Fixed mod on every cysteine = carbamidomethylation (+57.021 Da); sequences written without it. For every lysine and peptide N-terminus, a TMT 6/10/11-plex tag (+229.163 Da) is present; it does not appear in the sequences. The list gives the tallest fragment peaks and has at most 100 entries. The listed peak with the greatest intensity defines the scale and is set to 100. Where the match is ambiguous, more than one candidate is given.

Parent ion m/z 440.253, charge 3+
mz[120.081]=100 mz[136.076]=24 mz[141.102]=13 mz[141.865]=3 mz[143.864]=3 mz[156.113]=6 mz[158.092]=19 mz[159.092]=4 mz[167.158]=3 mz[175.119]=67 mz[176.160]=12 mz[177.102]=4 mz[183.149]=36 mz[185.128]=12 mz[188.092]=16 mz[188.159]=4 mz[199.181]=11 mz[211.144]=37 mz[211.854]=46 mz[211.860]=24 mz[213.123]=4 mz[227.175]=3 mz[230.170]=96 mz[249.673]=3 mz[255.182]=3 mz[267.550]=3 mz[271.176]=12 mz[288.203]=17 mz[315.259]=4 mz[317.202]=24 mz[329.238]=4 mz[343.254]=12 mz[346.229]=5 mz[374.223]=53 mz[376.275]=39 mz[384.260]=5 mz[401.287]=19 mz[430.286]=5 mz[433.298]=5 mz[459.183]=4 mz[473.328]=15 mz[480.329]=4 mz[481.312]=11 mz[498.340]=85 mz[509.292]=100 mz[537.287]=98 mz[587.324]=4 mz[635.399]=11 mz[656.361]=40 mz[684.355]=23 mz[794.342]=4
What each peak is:
120.081 Imm-F
509.292 a_3
537.287 b_3
230.170 intact tag
498.340 y_4
175.119 y_1
374.223 b_2
656.361 a_4
211.144 internal-PL
183.149 internal-PL-28
317.202 b_1
136.076 Imm-Y
684.355 b_4
158.092 y_1-17
401.287 y_3
288.203 y_2
271.176 y_2-17
481.312 y_4-17
199.181 internal-LL-28
635.399 y_5
384.260 y_3-17
346.229 a_2
480.329 y_4-18
227.175 internal-LL
249.673 y_4^2
ID: SGYFHPLLR
Confidence: 99%
Other candidates: none
Chemical formula: C60[13C]4H96N15[15N]O14 | Explained intensity: 78% | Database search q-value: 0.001 | Taxon: Mus musculus | Termini: one end was not made by the enzyme | Order not shown by the fragments: none

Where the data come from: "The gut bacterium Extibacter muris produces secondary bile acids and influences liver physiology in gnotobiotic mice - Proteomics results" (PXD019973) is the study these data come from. The biological material was derived from Mus musculus. Recorded for this sample: material: liver. Proteolysis was carried out with trypsin. Data acquired on Q Exactive HF.